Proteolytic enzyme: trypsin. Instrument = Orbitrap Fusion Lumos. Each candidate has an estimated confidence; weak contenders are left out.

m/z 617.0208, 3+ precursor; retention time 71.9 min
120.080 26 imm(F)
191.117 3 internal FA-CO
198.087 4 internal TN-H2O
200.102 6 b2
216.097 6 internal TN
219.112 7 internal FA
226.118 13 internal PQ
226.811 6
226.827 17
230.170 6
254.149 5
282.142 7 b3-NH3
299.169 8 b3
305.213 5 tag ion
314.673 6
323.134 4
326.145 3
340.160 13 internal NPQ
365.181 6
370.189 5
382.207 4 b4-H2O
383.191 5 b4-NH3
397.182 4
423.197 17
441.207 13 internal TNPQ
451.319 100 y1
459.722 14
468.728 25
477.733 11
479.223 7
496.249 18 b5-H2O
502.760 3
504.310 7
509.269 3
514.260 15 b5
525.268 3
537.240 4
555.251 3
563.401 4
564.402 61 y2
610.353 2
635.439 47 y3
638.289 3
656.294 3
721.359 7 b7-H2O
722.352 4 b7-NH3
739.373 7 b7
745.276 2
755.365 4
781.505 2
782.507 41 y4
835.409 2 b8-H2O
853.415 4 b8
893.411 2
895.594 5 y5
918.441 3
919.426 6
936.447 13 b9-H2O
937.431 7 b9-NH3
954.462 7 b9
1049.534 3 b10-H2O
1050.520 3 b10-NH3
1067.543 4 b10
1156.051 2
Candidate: QAVTNPQNTLFAIK[TMTpro] (almost certain, 99%)
Formula: C77[13C]7H138N20[15N]2O24
Monoisotopic mass: 1848.0430 Da
Precursor error: -1.3 ppm
Backbone bonds with an ion: 10 of 13
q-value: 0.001
Stretches of unproven order: Q1-A2, T4-N5, P6-Q7